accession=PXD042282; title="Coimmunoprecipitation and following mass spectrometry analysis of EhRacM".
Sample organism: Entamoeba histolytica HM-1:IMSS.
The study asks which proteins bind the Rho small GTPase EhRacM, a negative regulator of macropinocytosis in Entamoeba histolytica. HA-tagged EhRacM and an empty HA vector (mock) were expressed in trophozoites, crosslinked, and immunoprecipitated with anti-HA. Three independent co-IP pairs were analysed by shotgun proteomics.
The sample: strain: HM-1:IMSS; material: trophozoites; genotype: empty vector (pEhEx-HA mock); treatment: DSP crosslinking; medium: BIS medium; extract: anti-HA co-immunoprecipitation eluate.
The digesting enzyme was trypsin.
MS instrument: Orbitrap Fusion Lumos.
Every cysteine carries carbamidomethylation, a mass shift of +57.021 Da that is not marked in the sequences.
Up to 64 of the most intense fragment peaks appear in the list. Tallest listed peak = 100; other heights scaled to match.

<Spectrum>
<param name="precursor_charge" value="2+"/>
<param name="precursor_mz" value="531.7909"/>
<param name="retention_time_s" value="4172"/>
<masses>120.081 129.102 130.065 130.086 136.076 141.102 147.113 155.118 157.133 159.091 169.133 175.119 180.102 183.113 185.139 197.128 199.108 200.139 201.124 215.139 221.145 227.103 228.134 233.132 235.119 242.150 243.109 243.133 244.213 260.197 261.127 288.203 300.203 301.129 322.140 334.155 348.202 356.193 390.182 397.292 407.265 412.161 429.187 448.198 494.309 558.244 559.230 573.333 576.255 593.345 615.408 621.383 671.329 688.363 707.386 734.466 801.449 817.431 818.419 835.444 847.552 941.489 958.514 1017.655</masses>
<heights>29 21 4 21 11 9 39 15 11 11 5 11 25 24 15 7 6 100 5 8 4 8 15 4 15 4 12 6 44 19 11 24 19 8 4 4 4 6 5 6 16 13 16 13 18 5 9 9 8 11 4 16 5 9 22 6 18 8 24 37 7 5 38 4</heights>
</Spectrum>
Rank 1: NLQNWFIK (prob. 0.99)
Chemical formula: C51H75N13O12
Theoretical neutral mass: 1061.5658 Da
Mass error: +1.3 ppm
Share of listed intensity explained: 44%
Backbone bonds with an ion: 6 of 7
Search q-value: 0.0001
Taxon: Entamoeba histolytica
Order not shown by the fragments: N1-L2
Ion assignments: 200.139 a2, 147.113 y1, 835.444 y6, 120.081 imm. F, 818.419 y6-NH3, 707.386 y5, 130.086 y1-NH3, 129.102 y1-H2O, 260.197 y2, 407.265 y3, 429.187 internal QNW, 228.134 b2, 448.198 internal NWF, 159.091 imm. W, 593.345 y4, 576.255 internal QNWF, 356.193 b3